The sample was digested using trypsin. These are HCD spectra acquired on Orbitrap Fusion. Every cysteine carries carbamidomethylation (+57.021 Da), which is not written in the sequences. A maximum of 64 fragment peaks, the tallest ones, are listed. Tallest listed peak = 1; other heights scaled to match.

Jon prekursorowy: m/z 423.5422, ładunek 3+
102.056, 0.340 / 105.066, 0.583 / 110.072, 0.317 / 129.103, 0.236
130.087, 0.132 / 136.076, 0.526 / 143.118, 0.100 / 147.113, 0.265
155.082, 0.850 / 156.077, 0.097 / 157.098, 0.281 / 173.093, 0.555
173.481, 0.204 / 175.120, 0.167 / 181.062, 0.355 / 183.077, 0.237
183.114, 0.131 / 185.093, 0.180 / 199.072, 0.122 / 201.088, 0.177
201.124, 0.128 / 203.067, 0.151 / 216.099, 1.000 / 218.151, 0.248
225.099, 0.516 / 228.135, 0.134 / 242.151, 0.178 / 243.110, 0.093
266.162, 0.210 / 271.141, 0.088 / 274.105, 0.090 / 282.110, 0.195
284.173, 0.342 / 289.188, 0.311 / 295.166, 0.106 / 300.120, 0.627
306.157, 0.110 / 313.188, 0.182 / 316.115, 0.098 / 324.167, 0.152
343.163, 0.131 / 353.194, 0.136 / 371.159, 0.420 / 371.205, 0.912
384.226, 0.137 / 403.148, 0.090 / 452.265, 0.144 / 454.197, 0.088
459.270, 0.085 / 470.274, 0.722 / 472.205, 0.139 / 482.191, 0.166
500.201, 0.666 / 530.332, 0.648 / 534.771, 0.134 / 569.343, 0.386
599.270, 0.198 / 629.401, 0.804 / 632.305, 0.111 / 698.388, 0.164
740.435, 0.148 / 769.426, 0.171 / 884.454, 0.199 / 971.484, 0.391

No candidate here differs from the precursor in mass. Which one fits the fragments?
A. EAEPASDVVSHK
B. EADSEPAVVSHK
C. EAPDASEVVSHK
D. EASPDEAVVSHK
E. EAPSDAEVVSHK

Final answer: E, EAPSDAEVVSHK. Matched b and y fragment ions: 7 for A, 9 for B, 9 for C, 10 for D and 12 for E.

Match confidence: 0.99
Annotation: 102.056 a_1; 110.072 imm H; 129.103 y_1-H2O; 130.087 y_1-NH3; 147.113 y_1; 173.093 a_2; 183.077 b_2-H2O; 201.088 b_2; 266.162 y_2-H2O; 274.105 int. SDA; 282.110 int. PSD-H2O; 284.173 y_2; 300.120 int. PSD; 306.157 int. VSH-H2O; 316.115 int. DAE; 324.167 int. VSH; 353.194 y_3-H2O; 371.159 int. APSD; 371.205 y_3; 403.148 int. SDAE; 452.265 y_4-H2O; 470.274 y_4; 472.205 a_5; 482.191 b_5-H2O; 500.201 b_5; 534.771 y_10^2; 569.343 y_5; 599.270 int. PSDAEV; 698.388 y_6; 769.426 y_7; 884.454 y_8; 971.484 y_9